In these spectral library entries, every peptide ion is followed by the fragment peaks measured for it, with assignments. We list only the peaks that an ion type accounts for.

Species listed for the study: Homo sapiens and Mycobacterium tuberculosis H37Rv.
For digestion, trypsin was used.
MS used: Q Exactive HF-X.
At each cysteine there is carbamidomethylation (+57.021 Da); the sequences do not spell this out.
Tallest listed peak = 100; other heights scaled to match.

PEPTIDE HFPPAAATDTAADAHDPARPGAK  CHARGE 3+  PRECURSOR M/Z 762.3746
<peaks>
* 110.072 [44] [imm H]
* 240.134 [3] [PAA internal]
* 257.140 [85] [a2]
* 266.150 [5] [PPA internal]
* 285.135 [100] [b2]
* 337.187 [7] [PPAA internal]
* 372.224 [7] [y4]
* 408.224 [5] [PPAAA internal]
* 474.754 [5] [y9++]
* 510.273 [9] [y10++]
* 635.314 [9] [y20+++]
* 667.665 [52] [y21+++]
* 696.416 [72] [y7]
* 797.384 [4] [y16++]
* 811.442 [12] [y8]
* 832.904 [4] [y17++]
* 868.421 [7] [y18++]
* 903.941 [7] [y19++]
* 948.502 [6] [y9]
* 952.467 [21] [y20++]
* 991.987 [11] [y21-H2O++]
* 1000.993 [98] [y21++]
* 1019.538 [13] [y10]
* 1134.566 [5] [y11]
* 1205.606 [4] [y12]
* 1377.686 [6] [y14]
* 1593.761 [4] [y16]
</peaks>
How sure: very high, 99%

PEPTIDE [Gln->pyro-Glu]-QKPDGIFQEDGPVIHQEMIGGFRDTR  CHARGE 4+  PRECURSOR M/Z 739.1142
<peaks>
* 110.072 [18] [imm H]
* 120.081 [37] [imm F]
* 175.119 [9] [y1]
* 240.135 [20] [b2]
* 270.109 [14] [PDG internal]
* 276.136 [12] [FQ internal]
* 276.167 [100] [y2]
* 337.187 [9] [b3]
* 383.193 [14] [PDGI internal]
* 452.214 [11] [b4]
* 482.902 [14] [y12+++]
* 591.290 [11] [y10++]
* 594.328 [8] [a6]
* 604.978 [19] [y16+++]
* 622.321 [17] [b6]
* 655.321 [25] [y11++]
* 679.333 [9] [y24++++]
* 679.583 [11] [y24++++ isotope]
* 679.833 [10] [y24++++ 2nd isotope]
* 723.850 [42] [y12++]
* 769.387 [14] [b7]
* 778.044 [8] [y20+++]
* 780.393 [19] [y13++]
* 829.928 [7] [y14++]
* 878.452 [10] [y15++]
* 906.964 [26] [y16++]
* 964.476 [13] [y17++]
* 1028.996 [22] [y18++]
* 1141.517 [11] [b10]
* 1166.563 [10] [y20++]
* 1198.537 [7] [b11]
</peaks>
How sure: very high, 99%

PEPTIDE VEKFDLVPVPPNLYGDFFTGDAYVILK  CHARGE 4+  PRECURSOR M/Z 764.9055
<peaks>
* 120.081 [100] [imm F]
* 129.102 [21] [y1-H2O]
* 130.086 [6] [y1-NH3]
* 136.075 [31] [imm Y]
* 147.112 [14] [y1]
* 260.196 [13] [y2]
* 274.102 [6] [TGD internal]
* 309.155 [14] [PPN internal]
* 373.280 [12] [y3]
* 422.239 [7] [PPNL internal]
* 472.349 [7] [y4]
* 504.281 [7] [b4]
* 619.307 [8] [b5]
* 706.447 [9] [y6]
* 732.389 [18] [b6]
* 821.477 [8] [y7]
* 831.457 [24] [b7]
* 878.497 [28] [y8]
* 928.513 [7] [b8]
* 979.544 [28] [y9]
* 1015.512 [9] [y18++]
* 1027.582 [19] [b9]
* 1126.604 [8] [y10]
</peaks>
How sure: very high, 99%